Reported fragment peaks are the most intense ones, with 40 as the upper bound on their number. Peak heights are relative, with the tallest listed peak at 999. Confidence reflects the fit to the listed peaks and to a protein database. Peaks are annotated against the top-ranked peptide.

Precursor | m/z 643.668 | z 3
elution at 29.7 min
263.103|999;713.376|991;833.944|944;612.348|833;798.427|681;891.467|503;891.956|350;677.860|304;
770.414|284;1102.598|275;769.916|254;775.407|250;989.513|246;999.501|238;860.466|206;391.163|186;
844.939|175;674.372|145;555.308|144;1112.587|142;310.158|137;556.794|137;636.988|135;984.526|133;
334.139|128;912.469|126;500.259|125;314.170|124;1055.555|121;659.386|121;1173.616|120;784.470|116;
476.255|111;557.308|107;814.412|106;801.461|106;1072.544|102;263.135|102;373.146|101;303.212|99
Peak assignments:
mz,ion
303.212,y(2)
612.348,y(5)
775.407,y(6)
912.469,y(7)
999.501,y(8)
500.259,y(8) 2+
1112.587,y(9)
556.794,y(9) 2+
677.860,y(11) 2+
713.376,y(12) 2+
769.916,y(13) 2+
798.427,y(14) 2+
833.944,y(15) 2+
891.467,y(16) 2+
263.103,b(2)
334.139,b(3)
391.163,b(4)
891.956,b(16) 2+
373.146,b(4)-H2O
314.170,int IAE
770.414,y(13) 2+ M+1
Suggested sequence: FDAGIAEIISHYPPDRK
Reliability: 99%
Mods: none
Monoisotopic mass: 1927.9792 Da
Backbone bonds with an ion: 13 of 16
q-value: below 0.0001
Protein match: NAD(P)H-dependent oxidoreductase subunit E (HNV28_31865, A0A4Y6CAS2)
Position in protein: 14-30
Species: Myxococcus xanthus
Neutral mass: 1927.982 Da
Order taken from the database: E7-I8, P13-D15

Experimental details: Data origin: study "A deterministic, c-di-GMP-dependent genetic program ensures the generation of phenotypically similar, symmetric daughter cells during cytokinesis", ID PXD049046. Sample organism: Myxococcus xanthus. The sample: material: cells; treatment: biotin 100 µM and cephalexin 35 µg/ml; time: 4 h; medium: 1% CTT liquid medium; extract: streptavidin enrichment of biotinylated proteins, on-bead tryptic digest. Enzyme used for proteolysis: trypsin. Tandem mass spectra were obtained on Orbitrap Exploris 480 by means of HCD fragmentation.